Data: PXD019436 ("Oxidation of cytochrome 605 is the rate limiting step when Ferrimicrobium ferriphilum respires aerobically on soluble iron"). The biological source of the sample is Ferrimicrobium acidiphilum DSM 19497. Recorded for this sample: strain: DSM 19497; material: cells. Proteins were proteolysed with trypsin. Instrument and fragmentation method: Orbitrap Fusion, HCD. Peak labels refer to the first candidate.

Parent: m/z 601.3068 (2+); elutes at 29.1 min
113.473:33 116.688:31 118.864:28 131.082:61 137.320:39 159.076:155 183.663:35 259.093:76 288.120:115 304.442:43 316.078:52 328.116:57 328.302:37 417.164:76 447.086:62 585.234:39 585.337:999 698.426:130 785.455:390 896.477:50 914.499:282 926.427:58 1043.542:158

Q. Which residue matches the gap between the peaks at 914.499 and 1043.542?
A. The separation is 129.043, consistent with glutamate (E) at residue mass 129.043.

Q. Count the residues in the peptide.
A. Residues: 11.

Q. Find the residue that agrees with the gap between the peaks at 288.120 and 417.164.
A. The two peaks differ by 129.044; this matches glutamate (E), residue mass 129.043.

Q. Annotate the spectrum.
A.
  585.337 y5
  785.455 y7
  914.499 y8
  1043.542 y9
  159.076 b2
  698.426 y6
  288.120 b3
  259.093 int EE
  417.164 b4
  131.082 a2

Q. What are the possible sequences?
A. SAEESLPEIAR (99%)

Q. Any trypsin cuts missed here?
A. None were missed.